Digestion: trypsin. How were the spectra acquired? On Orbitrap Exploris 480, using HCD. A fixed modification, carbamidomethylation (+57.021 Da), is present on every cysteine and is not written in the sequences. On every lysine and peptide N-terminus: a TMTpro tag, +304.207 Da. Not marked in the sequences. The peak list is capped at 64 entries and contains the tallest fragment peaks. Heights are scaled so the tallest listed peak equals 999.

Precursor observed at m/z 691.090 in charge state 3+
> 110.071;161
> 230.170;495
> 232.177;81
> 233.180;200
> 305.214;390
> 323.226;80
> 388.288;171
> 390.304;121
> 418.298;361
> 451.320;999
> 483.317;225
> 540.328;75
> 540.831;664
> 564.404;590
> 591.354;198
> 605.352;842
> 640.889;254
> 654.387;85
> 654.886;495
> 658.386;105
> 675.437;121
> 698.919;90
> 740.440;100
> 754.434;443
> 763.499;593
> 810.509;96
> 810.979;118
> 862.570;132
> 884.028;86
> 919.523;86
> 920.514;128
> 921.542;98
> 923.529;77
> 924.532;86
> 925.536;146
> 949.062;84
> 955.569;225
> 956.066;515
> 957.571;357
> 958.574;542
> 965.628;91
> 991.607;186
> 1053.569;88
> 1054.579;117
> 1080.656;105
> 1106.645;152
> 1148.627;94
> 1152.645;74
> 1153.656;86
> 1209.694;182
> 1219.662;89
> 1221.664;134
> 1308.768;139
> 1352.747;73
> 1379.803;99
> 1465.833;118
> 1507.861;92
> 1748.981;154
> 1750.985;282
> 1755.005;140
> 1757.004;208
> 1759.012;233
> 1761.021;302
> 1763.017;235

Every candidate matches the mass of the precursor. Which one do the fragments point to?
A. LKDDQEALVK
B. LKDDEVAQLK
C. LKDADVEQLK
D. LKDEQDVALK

B, i.e. LKDDEVAQLK.

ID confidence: 99%
Marked peaks: whole tag (305.214) | a1 (390.304) | b1 (418.298) | y1 (451.320) | b3++ (483.317) | b4++ (540.831) | y2 (564.404) | b5++ (605.352) | b6++ (654.886) | y3-NH3 (675.437) | b8++ (754.434) | y4 (763.499) | b9++ (810.979) | y5 (862.570) | b3 (965.628) | y6 (991.607) | b4 (1080.656) | y7 (1106.645) | b5 (1209.694) | y8 (1221.664) | b6 (1308.768) | b7 (1379.803) | b8 (1507.861)